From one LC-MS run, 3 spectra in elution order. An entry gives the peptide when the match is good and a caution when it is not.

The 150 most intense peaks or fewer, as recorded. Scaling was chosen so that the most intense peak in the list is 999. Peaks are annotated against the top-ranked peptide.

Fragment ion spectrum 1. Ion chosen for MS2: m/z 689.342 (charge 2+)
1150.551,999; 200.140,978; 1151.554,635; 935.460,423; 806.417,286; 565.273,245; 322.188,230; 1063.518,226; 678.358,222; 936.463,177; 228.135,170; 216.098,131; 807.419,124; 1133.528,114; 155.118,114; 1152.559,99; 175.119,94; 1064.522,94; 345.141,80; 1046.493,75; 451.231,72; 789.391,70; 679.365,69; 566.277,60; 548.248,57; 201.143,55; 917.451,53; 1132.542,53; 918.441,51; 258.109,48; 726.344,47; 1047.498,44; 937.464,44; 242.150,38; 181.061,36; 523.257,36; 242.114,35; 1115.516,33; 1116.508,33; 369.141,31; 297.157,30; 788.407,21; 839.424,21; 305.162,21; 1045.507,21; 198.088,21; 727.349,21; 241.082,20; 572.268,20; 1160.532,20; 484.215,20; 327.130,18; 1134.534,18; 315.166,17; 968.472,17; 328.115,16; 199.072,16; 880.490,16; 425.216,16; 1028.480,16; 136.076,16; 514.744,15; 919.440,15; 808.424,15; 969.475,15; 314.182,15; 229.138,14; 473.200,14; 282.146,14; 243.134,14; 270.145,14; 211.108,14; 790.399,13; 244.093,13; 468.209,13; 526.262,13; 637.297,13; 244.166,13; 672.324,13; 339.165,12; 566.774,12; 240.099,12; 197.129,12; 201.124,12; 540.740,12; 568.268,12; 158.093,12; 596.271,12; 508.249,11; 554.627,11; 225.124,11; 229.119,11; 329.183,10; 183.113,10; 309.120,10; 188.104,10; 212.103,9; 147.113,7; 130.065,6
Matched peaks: 175.119 y1 +R; 322.188 y2 +F; 451.231 y3 +E; 565.273 y4 +N; 678.358 y5 +L; 806.417 y6 +Q; 935.460 y7 +E; 1063.518 y8 +Q; 1150.551 y9 +S; 228.135 b2 +[+57.0215]-GL; 315.166 b3 +S; 572.268 b5 +QE; 158.093 y1-NH3; 305.162 y2-NH3; 548.248 y4-NH3; 788.407 y6-H2O; 789.391 y6-NH3; 917.451 y7-H2O; 918.441 y7-NH3; 1045.507 y8-H2O; 1046.493 y8-NH3; 523.257 y8-H2O++; 1132.542 y9-H2O; 1133.528 y9-NH3; 297.157 b3-H2O; 425.216 b4-H2O; 200.140 a2; 183.113 internal LS-H2O; 188.104 internal SQ-CO; 198.088 internal SQ-H2O; 201.124 internal LS; 216.098 internal SQ; 240.099 internal QE-H2O; 242.150 internal QL; 244.093 internal NE; 258.109 internal QE; 327.130 internal SQE-H2O; 329.183 internal LSQ; 345.141 internal SQE; 473.200 internal SQEQ; 201.143 a2 M+1; 229.138 b2 M+1; 566.277 y4 M+1; 679.365 y5 M+1; 790.399 y6-NH3 M+1; 807.419 y6 M+1; 808.424 y6 M+2; 919.440 y7-NH3 M+1; 936.463 y7 M+1; 937.464 y7 M+2; 1047.498 y8-NH3 M+1; 1064.522 y8 M+1; 1134.534 y9-NH3 M+1; 1151.554 y9 M+1; 1152.559 y9 M+2
Proposed peptides: {"[+57.0215]-GLSQEQLNEFR": "65%"}

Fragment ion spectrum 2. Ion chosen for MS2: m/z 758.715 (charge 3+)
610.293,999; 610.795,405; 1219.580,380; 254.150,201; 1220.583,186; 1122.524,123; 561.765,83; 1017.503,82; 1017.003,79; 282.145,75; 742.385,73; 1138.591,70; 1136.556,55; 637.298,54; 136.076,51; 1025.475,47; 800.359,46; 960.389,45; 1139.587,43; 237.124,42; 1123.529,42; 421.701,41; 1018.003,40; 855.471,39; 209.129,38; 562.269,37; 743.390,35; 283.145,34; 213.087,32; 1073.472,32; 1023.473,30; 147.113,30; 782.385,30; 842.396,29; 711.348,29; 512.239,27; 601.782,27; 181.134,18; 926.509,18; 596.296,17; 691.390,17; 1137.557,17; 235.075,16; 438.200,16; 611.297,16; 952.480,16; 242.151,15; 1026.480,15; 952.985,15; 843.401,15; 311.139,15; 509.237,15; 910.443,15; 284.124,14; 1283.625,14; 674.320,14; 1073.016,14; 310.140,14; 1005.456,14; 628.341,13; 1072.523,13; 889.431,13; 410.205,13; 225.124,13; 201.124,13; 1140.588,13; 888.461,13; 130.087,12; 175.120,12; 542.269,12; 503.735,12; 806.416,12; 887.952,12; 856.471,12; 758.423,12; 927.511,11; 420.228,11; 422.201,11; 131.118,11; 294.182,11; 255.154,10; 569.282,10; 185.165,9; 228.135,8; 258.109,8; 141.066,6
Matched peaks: 175.120 y1 +R; 542.269 y4 +EHT; 742.385 y6 +SL; 855.471 y7 +L; 926.509 y8 +A; 1138.591 y10 +PD; 596.296 b5; 1023.473 b8 +YTY; 512.239 b8++; 1136.556 b9 +L; 842.396 b7-H2O; 421.701 b7-H2O++; 1005.456 b8-H2O; 294.182 a3; 136.076 imm(Y); 422.201 b7-H2O++ M+1; 743.390 y6 M+1; 843.401 b7-H2O M+1; 856.471 y7 M+1; 927.511 y8 M+1; 1137.557 b9 M+1; 1139.587 y10 M+1; 1140.588 y10 M+2
Proposed peptides: {"Q[-17.0265]PLHHYTYLPDALSLEHTR": "35%"}

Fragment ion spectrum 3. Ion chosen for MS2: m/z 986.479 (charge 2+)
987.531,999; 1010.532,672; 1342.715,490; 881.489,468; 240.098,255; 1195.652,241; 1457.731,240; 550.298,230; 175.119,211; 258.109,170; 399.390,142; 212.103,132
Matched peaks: 175.119 y1 +R; 550.298 y4 +LFD; 881.489 y7 +AFL; 1010.532 y8 +E; 1195.652 y9 +K[+57.0215]; 1342.715 y10 +F; 1457.731 y11 +D; 258.109 b2 +EQ; 240.098 b2-H2O
Proposed peptides: {"EQQEDFK[+57.0215]EAFLLFDR": "75%"}

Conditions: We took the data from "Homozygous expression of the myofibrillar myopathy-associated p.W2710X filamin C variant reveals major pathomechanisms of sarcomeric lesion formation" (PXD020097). Derived from Mus musculus. Laser microdissection of type I and II soleus fiber sarcoplasm; formic acid lysis, reduction/alkylation, tryptic digestion; ~200 ng peptides on UltiMate 3000 nano LC coupled to Q Exactive, label-free DDA; Mascot search, spectral counting. Conditions of this sample: material: soleus muscle fiber sarcoplasm, laser-microdissected; extract: tryptic digest. enzyme=trypsin. What were the spectra measured on? Q Exactive.